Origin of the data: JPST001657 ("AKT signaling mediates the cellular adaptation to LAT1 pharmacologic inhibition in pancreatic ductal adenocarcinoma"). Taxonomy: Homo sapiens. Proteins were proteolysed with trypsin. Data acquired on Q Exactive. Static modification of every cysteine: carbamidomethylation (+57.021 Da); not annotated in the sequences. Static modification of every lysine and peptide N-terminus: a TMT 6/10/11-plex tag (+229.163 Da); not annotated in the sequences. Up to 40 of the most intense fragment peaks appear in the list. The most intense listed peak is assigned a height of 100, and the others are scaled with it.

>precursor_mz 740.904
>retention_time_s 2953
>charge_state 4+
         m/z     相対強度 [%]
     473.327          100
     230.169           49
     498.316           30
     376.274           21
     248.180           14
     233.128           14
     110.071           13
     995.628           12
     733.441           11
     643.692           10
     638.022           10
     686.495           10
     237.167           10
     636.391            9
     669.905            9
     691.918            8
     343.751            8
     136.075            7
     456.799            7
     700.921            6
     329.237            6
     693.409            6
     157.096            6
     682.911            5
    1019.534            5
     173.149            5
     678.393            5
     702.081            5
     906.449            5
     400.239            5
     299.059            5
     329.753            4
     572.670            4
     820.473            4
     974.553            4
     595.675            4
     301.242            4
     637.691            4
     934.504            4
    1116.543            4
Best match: VKPET[Phospho]PPRQSHSGSISPYPK isolated at M+1 (probable)
Modifications: phosphorylation on T5 | Explained intensity: 66% | Bonds covered: 8 of 19 | From protein: Serine/arginine repetitive matrix protein 2 (SRRM2, Q9UQ35) | Species: Homo sapiens | Residues the ladder does not order: P3-E4, T5-I15
Peak assignments:
- 473.327: y2
- 230.169: whole tag
- 498.316: b5-98^2
- 376.274: y1
- 110.071: immonium H
- 995.628: b5-98
- 733.441: y4
- 686.495: b2
- 237.167: y2^2
- 636.391: y3
- 343.751: b2^2
- 136.075: immonium Y
- 456.799: b4^2
- 329.237: b1
- 820.473: y5
- 301.242: a1